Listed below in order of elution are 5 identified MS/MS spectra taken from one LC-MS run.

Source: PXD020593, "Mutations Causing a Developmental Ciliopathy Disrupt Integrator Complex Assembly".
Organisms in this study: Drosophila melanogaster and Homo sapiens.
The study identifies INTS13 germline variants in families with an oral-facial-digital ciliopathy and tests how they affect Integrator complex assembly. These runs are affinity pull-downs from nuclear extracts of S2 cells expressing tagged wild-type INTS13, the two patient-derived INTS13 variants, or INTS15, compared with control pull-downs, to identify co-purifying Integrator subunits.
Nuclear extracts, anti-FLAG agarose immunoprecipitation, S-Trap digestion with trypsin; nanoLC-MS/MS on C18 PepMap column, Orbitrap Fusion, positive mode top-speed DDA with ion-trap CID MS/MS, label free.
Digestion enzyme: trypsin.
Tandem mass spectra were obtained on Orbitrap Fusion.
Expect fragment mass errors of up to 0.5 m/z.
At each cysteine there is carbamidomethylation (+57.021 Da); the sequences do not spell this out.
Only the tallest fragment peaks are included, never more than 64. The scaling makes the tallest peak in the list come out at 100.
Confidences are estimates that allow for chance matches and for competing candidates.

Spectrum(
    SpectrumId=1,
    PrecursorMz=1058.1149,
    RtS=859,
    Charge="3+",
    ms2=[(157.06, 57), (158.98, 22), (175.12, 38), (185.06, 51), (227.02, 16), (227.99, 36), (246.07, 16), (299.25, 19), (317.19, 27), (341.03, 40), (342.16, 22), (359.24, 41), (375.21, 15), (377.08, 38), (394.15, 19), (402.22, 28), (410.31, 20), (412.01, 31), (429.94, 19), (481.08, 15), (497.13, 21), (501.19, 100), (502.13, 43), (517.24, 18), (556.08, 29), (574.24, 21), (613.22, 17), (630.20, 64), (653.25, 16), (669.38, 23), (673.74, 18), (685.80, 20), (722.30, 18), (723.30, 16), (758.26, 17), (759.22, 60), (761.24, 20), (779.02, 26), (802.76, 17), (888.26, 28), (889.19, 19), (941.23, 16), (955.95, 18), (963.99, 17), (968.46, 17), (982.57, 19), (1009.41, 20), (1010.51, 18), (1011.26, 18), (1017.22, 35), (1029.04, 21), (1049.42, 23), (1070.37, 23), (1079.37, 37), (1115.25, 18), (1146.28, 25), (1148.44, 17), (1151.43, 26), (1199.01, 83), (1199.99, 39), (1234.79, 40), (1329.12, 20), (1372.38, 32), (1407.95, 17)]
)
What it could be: {"LASSASSTAPAAHPSDDSEEDEEEEEPSAAR": 0.99}
Modifications: none
Mass error: -0.2 ppm
Explained intensity: 59%
Bond coverage: 18 of 30
Assignments:
ion	m/z
a(2)	157.06
y(3)^2+	158.98
y(1)	175.12
b(2)	185.06
y(2)-18	227.99
y(2)	246.07
y(3)	317.19
b(4)-18	341.03
b(4)	359.24
a(5)	402.22
b(5)	429.94
y(5)	501.19
y(5) isotope	502.13
b(6)	517.24
y(6)-17	613.22
y(6)	630.20
b(9)-18	758.26
y(7)	759.22
y(8)	888.26
y(8) isotope	889.19
y(18)^2+	1011.26
y(9)	1017.22
y(19)^2+	1079.37
y(20)^2+	1115.25
y(10)	1146.28
y(22)^2+	1199.01
y(23)^2+	1234.79
y(26)^2+	1372.38
y(27)^2+	1407.95

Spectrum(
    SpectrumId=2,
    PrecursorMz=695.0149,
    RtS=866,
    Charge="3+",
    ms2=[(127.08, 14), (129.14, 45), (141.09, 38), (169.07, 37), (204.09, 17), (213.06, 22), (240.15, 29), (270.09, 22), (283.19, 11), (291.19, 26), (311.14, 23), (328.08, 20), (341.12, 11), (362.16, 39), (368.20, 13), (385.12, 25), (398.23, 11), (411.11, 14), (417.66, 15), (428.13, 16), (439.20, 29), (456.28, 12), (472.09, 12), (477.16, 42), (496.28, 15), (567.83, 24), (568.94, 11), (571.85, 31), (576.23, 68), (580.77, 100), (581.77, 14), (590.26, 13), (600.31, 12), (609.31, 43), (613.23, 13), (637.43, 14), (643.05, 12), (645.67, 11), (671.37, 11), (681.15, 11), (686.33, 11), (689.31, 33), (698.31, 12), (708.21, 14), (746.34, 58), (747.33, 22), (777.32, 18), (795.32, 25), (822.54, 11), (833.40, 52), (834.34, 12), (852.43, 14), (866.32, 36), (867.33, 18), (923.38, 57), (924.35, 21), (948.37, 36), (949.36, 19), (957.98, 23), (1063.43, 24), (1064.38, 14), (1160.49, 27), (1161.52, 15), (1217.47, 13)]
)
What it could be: {"APAAKPATSAGPDDSGIVDASGK": 0.99}
Modifications: none
Mass error: -0.0 ppm
Explained intensity: 75%
Bond coverage: 18 of 22
Assignments:
ion	m/z
y(1)-18	129.14
a(2)	141.09
b(2)	169.07
y(2)	204.09
b(3)	240.15
y(3)	291.19
b(4)	311.14
y(4)	362.16
b(9)^2+	398.23
b(5)	439.20
y(5)	477.16
y(12)-18^2+	571.85
y(6)	576.23
y(12)^2+	580.77
b(7)-17	590.26
y(13)^2+	609.31
y(22)^3+ or y(7)-18	671.37
y(7)	689.31
b(16)^2+	698.31
b(8)	708.21
y(8)	746.34
y(8) isotope	747.33
b(9)-18	777.32
y(9)	833.40
y(9) isotope	834.34
b(19)-18^2+	852.43
b(10)	866.32
b(10) isotope	867.33
b(11)	923.38
b(11) isotope	924.35
y(10)	948.37
y(10) isotope	949.36
y(21)^2+	957.98
y(11)	1063.43
y(11) isotope	1064.38
y(12)	1160.49
y(12) isotope	1161.52
y(13)	1217.47

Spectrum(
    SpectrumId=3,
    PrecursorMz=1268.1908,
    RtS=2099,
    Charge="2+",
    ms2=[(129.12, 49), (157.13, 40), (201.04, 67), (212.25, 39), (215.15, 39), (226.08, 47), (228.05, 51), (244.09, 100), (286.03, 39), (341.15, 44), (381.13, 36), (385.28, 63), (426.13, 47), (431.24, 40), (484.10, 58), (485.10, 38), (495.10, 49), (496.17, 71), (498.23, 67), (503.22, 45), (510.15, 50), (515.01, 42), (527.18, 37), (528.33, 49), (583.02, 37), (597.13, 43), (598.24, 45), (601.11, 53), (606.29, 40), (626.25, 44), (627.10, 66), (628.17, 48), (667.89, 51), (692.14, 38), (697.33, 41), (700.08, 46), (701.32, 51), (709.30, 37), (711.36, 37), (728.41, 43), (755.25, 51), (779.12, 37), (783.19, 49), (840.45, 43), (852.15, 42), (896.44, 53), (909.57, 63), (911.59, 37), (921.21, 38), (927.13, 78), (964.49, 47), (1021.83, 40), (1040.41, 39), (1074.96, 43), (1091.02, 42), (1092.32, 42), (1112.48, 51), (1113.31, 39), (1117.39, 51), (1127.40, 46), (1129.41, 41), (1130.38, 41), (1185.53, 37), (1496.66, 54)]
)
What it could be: {"LQVGEVVTTIPTIGFNVEQVTYK": 0.90}
Modifications: none
Mass error: +1.5 ppm
Explained intensity: 14%
Bond coverage: 7 of 22
Assignments:
ion	m/z
y(1)-18	129.12
b(3)	341.15
y(4)	510.15
b(5)	527.18
b(6)	626.25
y(12)^2+	700.08
b(9)-18	909.57
b(10)	1040.41
y(9)	1127.40

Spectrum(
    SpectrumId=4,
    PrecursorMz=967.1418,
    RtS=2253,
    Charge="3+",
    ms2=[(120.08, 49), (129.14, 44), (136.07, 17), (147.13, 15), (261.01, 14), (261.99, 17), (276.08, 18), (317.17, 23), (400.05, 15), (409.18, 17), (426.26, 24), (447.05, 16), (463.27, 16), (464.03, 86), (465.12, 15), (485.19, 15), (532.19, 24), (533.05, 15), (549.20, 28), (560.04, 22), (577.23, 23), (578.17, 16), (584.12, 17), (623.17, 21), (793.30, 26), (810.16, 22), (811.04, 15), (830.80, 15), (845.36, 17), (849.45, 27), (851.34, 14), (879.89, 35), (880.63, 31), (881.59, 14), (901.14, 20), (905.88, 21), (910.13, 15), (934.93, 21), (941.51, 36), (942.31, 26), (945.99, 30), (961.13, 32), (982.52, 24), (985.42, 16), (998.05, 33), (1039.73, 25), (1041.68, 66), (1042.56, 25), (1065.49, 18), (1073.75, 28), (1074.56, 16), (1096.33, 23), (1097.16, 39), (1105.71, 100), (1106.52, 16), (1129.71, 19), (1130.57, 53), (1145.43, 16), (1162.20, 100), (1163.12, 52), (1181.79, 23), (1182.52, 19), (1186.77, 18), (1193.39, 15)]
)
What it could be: {"SDNM[Oxidation]IIQSIALLDQLDKDVNTFSM[Oxidation]R": 0.99}
Modifications: oxidation on M4 and oxidation on M24
Mass error: -2.3 ppm
Explained intensity: 42%
Bond coverage: 13 of 24
Assignments:
ion	m/z
immonium F	120.08
b(3)	317.17
y(3)	409.18
b(4)-17	447.05
b(4)	464.03
b(4) isotope	465.12
a(5)	549.20
b(5)	577.23
y(13)^2+	793.30
y(14)^2+	849.45
y(15)^2+	905.88
y(16)^2+	941.51
prec-18^3+	961.13
y(8)	985.42
y(17)^2+	998.05
y(18)^2+	1041.68
b(19)^2+	1065.49
y(19)^2+	1105.71
y(20)^2+	1162.20

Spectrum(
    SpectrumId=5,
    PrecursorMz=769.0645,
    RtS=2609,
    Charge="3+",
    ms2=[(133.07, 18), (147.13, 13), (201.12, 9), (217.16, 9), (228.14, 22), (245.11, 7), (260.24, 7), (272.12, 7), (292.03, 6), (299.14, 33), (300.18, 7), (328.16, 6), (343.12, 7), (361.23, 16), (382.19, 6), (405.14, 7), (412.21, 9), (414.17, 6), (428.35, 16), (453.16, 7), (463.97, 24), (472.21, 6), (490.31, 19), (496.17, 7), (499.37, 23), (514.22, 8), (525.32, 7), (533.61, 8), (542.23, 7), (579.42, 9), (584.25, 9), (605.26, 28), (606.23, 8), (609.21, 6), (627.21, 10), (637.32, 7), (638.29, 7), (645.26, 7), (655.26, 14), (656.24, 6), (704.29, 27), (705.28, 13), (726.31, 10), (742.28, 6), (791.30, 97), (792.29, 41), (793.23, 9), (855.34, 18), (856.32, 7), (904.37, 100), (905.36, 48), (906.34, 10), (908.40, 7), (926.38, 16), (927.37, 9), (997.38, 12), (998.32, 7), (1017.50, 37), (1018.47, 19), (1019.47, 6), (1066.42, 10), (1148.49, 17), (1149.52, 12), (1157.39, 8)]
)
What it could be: {"INALTAAAEAACMILSVDETIK": 0.99}
Modifications: only the fixed ones
Mass error: +0.5 ppm
Explained intensity: 77%
Bond coverage: 18 of 21
Assignments:
ion	m/z
y(1)	147.13
b(2)	228.14
y(2)	260.24
b(3)	299.14
y(3)-18	343.12
y(3)	361.23
b(4)	412.21
b(9)^2+	428.35
y(4)-18	472.21
y(4) or b(11)-18^2+	490.31
b(5)-17	496.17
b(11)^2+	499.37
b(12)^2+	579.42
b(6)	584.25
y(5)	605.26
y(5) isotope	606.23
b(7)-18	637.32
b(7)	655.26
b(7) isotope	656.24
y(6)	704.29
y(6) isotope	705.28
b(8)	726.31
y(7)	791.30
y(7) isotope	792.29
b(9)	855.34
b(9) isotope	856.32
y(8)	904.37
y(8) isotope	905.36
b(10)	926.38
b(10) isotope	927.37
b(11)	997.38
b(11) isotope	998.32
y(9)	1017.50
y(9) isotope	1018.47
y(10)	1148.49
y(10) isotope	1149.52
b(12)	1157.39